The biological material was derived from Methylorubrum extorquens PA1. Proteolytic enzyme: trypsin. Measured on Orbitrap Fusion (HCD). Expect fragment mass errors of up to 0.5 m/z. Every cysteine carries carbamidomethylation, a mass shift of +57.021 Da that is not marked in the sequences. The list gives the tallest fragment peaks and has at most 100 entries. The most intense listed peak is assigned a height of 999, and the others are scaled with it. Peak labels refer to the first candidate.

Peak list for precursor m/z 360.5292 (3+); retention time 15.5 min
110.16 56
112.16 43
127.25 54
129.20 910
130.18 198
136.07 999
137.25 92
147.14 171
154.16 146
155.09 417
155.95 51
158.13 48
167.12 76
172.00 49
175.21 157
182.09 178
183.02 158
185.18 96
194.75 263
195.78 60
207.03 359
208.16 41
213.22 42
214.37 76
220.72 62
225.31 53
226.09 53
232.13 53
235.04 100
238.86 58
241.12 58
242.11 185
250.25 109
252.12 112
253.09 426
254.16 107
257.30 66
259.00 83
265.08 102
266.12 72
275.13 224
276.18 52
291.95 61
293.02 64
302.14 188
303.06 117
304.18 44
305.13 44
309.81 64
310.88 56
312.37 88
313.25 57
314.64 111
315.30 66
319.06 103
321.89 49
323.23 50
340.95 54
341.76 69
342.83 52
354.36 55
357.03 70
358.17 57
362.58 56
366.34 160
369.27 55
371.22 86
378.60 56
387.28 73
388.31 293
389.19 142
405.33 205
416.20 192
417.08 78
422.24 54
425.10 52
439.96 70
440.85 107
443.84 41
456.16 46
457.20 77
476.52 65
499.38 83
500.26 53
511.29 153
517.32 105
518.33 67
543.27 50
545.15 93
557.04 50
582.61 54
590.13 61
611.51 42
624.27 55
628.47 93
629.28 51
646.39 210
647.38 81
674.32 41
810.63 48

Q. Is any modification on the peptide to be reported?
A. None.

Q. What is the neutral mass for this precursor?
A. 1078.566 Da, which is the difference m/z − 1.00728 multiplied by 3.

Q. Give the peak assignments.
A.
m/z 129.20: y(1)-H2O
m/z 136.07: imm(Y)
m/z 147.14: y(1)
m/z 182.09: b(2)-H2O
m/z 194.75: y(3)++
m/z 253.09: b(3)-H2O
m/z 275.13: y(2)
m/z 371.22: y(3)-NH3
m/z 388.31: y(3)
m/z 405.33: y(6)++
m/z 416.20: b(4)-H2O
m/z 440.85: y(7)++
m/z 517.32: y(4)
m/z 646.39: y(5)
m/z 647.38: y(5) isotope

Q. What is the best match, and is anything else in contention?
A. QAAYEELKK
Conf.: 99%
Runners-up: none in contention

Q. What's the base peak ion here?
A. The ion imm(Y) accounts for m/z 136.07: the immonium ion of tyrosine.

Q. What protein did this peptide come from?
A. UTP--glucose-1-phosphate uridylyltransferase (galU, A0A2N9AP30), residues 89 to 97.

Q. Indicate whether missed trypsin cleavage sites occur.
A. 1: after K8.

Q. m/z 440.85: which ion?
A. The peak at m/z 440.85 is the ion y(7)++, which here means the last 7 residues (AYEELKK), charge 2+.